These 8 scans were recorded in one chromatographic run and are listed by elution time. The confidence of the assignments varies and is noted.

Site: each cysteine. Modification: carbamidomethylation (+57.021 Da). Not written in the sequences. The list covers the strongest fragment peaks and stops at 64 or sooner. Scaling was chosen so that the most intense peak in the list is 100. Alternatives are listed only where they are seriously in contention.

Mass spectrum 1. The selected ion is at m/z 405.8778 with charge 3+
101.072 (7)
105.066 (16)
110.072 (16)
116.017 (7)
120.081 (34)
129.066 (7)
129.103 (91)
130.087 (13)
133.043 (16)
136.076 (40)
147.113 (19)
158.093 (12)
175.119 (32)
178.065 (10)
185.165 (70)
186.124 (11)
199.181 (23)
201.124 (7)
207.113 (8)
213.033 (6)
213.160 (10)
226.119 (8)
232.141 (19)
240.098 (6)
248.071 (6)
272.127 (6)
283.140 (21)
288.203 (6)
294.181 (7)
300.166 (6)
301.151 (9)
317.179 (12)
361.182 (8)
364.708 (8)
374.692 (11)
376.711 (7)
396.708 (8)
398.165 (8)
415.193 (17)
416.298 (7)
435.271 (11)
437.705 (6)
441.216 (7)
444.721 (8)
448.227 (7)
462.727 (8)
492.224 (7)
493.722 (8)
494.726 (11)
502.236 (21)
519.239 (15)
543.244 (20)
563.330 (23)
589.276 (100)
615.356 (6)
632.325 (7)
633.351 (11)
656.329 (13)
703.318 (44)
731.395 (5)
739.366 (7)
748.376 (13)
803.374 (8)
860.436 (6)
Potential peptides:
#1 IINAM[Oxidation]LHACR selected as M+1	probable
Monoisotopic mass: 1213.6060 Da
Observed mass: 1214.612 Da (M+1 peak)
Explained peaks: [(175.119, "y(1)"), (199.181, "a(2)"), (543.244, "y(4)"), (110.072, "H immonium"), (133.043, "C(cam) immonium"), (656.329, "y(5)"), (158.093, "y(1)-NH3"), (494.726, "y(8)²⁺"), (803.374, "y(6)"), (396.708, "b(7)-NH3²⁺"), (462.727, "y(8)-CH4SO²⁺"), (739.366, "y(6)-CH4SO"), (272.127, "y(4)²⁺"), (437.705, "y(7)²⁺")]

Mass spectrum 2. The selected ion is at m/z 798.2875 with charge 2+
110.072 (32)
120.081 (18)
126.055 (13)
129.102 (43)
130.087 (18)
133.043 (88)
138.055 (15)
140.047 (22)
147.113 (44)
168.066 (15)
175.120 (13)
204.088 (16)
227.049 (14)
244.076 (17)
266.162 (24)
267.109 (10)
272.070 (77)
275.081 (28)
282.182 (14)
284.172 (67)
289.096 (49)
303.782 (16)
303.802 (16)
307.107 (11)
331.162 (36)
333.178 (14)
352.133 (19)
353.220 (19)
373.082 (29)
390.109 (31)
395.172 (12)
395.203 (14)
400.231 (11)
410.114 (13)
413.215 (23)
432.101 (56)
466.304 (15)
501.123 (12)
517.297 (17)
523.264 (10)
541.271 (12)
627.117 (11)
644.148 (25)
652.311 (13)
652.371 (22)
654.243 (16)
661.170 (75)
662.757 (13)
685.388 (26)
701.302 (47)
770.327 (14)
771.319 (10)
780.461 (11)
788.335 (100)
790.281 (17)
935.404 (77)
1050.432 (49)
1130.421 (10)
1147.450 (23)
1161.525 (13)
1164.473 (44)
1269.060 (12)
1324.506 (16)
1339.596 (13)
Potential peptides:
#1 CQ[Ammonia-loss]CNDFSCQEHK	likely
#2 CQCN[Ammonia-loss]DFSCQEHK	unlikely
Same sequence; the site is what is uncertain.
Observed mass: 1594.560 Da
Explained peaks, assuming the first: [(788.335, "y(6)"), (133.043, "a(1)"), (272.070, "b(2)"), (935.404, "y(7)"), (661.170, "b(5)"), (284.172, "y(2)"), (432.101, "b(3)"), (289.096, "int. CQ"), (1050.432, "y(8)"), (701.302, "y(5)"), (1164.473, "y(9)"), (147.113, "y(1)"), (129.102, "y(1)-H2O"), (110.072, "H immonium"), (390.109, "int. CND"), (275.081, "int. CN"), (644.148, "b(5)-NH3"), (266.162, "y(2)-H2O"), (1147.450, "y(9)-NH3"), (413.215, "y(3)"), (130.087, "y(1)-NH3"), (120.081, "F immonium"), (244.076, "a(2)"), (654.243, "y(10)-NH3²⁺"), (1324.506, "y(10)"), (770.327, "y(6)-H2O"), (395.203, "y(3)-H2O"), (662.757, "y(10)²⁺"), (541.271, "y(4)"), (523.264, "y(4)-H2O"), (267.109, "int. EH")]

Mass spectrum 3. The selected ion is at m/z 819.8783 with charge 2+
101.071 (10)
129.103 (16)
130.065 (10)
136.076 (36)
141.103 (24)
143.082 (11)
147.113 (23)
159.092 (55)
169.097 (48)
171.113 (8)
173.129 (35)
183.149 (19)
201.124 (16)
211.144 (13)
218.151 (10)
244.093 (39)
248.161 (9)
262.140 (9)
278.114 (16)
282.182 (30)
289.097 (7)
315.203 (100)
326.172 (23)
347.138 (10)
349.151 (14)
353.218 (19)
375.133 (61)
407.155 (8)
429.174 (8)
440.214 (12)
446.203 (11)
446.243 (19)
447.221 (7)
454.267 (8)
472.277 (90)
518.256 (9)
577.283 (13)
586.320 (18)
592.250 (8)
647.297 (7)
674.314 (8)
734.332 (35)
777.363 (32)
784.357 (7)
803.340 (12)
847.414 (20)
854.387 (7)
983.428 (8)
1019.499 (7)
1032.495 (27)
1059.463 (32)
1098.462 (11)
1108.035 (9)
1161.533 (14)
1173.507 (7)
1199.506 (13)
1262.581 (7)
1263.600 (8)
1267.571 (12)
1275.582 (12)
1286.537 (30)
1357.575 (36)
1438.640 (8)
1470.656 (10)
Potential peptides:
#1 SIYNEGQISEANDAK	probable
Monoisotopic mass: 1637.7533 Da
Observed mass: 1637.742 Da
Specificity: one end was not made by the enzyme
Explained peaks: [(136.076, "Y immonium"), (734.332, "y(7)"), (173.129, "a(2)"), (1032.495, "y(10)"), (147.113, "y(1)"), (847.414, "y(8)"), (201.124, "b(2)"), (129.103, "y(1)-H2O"), (1161.533, "y(11)"), (1275.582, "y(12)"), (218.151, "y(2)"), (101.071, "Q immonium"), (518.256, "y(5)"), (429.174, "int. NEGQ"), (1438.640, "y(13)"), (407.155, "int. YNE"), (647.297, "y(6)"), (447.221, "y(4)")]

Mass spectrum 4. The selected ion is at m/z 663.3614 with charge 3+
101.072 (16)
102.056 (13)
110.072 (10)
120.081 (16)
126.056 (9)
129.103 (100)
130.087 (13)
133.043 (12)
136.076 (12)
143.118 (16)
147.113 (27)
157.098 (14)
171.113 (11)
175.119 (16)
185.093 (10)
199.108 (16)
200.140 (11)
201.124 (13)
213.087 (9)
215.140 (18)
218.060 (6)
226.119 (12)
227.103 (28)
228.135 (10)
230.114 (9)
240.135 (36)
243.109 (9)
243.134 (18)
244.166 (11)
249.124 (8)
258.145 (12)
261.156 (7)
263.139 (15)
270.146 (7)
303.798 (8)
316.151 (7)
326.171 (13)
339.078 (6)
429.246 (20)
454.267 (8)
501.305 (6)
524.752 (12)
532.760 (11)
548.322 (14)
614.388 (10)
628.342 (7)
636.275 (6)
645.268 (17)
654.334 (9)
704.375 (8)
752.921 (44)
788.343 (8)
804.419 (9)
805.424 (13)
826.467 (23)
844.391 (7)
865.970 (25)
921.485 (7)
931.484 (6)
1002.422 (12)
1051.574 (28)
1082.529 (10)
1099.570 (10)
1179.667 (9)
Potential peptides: not identified
Observed mass: 1987.062 Da

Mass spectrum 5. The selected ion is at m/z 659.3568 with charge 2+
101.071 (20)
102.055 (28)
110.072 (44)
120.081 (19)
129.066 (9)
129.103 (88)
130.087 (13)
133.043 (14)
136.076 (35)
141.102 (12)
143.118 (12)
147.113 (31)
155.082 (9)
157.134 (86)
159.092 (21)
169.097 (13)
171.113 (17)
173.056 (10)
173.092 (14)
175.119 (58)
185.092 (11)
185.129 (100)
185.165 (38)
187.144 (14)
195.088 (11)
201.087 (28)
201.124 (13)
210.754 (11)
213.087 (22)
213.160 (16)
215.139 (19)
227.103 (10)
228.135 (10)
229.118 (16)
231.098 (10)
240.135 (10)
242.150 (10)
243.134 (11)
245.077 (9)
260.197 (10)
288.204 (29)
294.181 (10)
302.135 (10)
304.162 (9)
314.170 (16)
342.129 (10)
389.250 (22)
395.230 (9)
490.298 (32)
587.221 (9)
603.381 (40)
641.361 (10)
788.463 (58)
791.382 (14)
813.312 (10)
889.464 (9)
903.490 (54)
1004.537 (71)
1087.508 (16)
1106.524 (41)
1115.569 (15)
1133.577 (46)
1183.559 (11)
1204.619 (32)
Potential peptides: none found
Observed mass: 1316.699 Da

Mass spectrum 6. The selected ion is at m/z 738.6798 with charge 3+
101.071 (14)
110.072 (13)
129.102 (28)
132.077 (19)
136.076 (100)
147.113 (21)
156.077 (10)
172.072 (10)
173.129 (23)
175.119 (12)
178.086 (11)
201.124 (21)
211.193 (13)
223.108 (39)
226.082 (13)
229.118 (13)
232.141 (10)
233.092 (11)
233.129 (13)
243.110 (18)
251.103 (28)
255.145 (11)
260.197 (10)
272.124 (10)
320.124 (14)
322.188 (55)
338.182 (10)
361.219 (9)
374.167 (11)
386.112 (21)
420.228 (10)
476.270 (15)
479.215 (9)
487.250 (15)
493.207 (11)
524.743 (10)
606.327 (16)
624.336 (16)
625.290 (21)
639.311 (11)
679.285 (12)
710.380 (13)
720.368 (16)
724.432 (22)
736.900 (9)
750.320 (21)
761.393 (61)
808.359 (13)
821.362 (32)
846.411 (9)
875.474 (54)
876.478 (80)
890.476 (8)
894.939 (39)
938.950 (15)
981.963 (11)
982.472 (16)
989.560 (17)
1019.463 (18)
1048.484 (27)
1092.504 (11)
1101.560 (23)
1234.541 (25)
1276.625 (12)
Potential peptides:
#1 YSSSPYNQNAPKDPQVDFR selected as M+1	probable
Monoisotopic mass: 2212.0185 Da
Observed mass: 2213.018 Da (M+1 peak)
Explained peaks: [(136.076, "Y immonium"), (761.393, "y(6)"), (322.188, "y(2)"), (894.939, "y(15)²⁺"), (223.108, "a(2)"), (251.103, "b(2)"), (1101.560, "y(9)"), (982.472, "y(17)²⁺ isotope"), (101.071, "Q immonium"), (320.124, "b(3)-H2O"), (175.119, "y(1)"), (981.963, "y(17)²⁺"), (233.092, "b(2)-H2O"), (272.124, "int. SSP"), (846.411, "y(14)²⁺")]

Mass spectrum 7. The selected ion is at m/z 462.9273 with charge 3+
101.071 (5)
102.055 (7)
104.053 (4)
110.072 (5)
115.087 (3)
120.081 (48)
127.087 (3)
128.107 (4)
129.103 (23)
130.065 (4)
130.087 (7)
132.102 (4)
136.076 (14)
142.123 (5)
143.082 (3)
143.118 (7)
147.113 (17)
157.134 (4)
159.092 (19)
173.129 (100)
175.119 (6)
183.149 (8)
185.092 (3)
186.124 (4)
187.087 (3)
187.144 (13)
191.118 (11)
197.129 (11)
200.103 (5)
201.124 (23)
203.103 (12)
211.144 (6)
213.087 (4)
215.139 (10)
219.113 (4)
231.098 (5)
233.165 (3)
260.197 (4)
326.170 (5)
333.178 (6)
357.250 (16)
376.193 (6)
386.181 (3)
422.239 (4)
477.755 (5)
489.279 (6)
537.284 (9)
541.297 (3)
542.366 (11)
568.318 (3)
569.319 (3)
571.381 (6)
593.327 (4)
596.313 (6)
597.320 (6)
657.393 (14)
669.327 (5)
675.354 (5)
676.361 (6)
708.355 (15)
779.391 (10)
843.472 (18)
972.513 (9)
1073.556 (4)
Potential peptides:
#1 SILTEWDGKPIK	confident
Monoisotopic mass: 1385.7555 Da
Observed mass: 1385.760 Da
Specificity: one end was not made by the enzyme
Explained peaks: [(173.129, "a(2)"), (129.103, "y(1)-H2O"), (201.124, "b(2)"), (159.092, "W immonium"), (843.472, "y(7)"), (147.113, "y(1)"), (357.250, "y(3)"), (657.393, "y(6)"), (187.144, "int. LT-CO"), (203.103, "int. TE-CO"), (197.129, "int. LT-H2O"), (542.366, "y(5)"), (215.139, "int. LT"), (537.284, "y(9)²⁺"), (972.513, "y(8)"), (183.149, "int. PI-CO"), (130.087, "y(1)-NH3"), (102.055, "E immonium"), (211.144, "int. PI"), (477.755, "y(8)-H2O²⁺"), (231.098, "int. TE"), (213.087, "int. TE-H2O"), (1073.556, "y(9)"), (186.124, "int. GK"), (422.239, "y(7)²⁺"), (260.197, "y(2)")]

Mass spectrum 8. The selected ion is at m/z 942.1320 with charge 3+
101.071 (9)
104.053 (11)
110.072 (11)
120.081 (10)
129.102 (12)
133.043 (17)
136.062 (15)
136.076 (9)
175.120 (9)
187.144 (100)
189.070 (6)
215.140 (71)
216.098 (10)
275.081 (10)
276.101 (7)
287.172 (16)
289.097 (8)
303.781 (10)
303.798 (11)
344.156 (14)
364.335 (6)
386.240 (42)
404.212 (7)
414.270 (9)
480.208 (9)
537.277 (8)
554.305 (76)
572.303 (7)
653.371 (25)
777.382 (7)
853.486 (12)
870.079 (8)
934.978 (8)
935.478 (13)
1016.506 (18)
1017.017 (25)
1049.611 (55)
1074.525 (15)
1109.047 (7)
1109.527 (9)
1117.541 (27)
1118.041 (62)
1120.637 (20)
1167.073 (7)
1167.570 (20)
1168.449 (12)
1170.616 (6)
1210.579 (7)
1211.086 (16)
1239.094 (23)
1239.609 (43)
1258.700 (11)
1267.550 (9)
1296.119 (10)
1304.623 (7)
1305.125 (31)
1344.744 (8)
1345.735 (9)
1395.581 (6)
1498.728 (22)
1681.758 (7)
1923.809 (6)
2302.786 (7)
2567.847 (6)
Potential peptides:
#1 TLMGSVSDYCVQHSHAPVTVVPPANR selected as M+2	confident
Monoisotopic mass: 2821.3640 Da
Observed mass: 2823.374 Da (M+2 peak)
Explained peaks: [(187.144, "a(2)"), (554.305, "y(5)"), (215.140, "b(2)"), (1118.041, "y(20)²⁺ isotope"), (1049.611, "y(10)"), (1305.125, "y(24)²⁺ isotope"), (1117.541, "y(20)²⁺"), (653.371, "y(6)"), (1239.094, "y(23)²⁺"), (1120.637, "y(11)"), (1167.570, "y(21)²⁺ isotope"), (1016.506, "y(18)²⁺"), (133.043, "C(cam) immonium"), (1211.086, "y(22)²⁺ isotope"), (935.478, "y(17)²⁺ isotope"), (853.486, "y(8)"), (110.072, "H immonium"), (104.053, "M immonium"), (1296.119, "y(24)-NH3²⁺"), (101.071, "Q immonium"), (136.076, "Y immonium"), (175.120, "y(1)"), (870.079, "y(24)³⁺"), (537.277, "y(5)-NH3"), (934.978, "y(17)²⁺"), (1344.744, "y(13)"), (1109.047, "y(20)-NH3²⁺"), (1210.579, "y(22)²⁺"), (1167.073, "y(21)²⁺"), (1304.623, "y(24)²⁺"), (276.101, "int. MGS"), (189.070, "int. MG")]

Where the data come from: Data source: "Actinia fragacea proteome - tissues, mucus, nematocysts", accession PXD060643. Origin (species): Actinia fragacea. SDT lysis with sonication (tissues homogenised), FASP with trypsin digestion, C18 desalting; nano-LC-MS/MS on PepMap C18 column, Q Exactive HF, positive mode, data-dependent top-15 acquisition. Protease used: trypsin. Fragmentation was carried out by HCD, with Q Exactive HF as the instrument.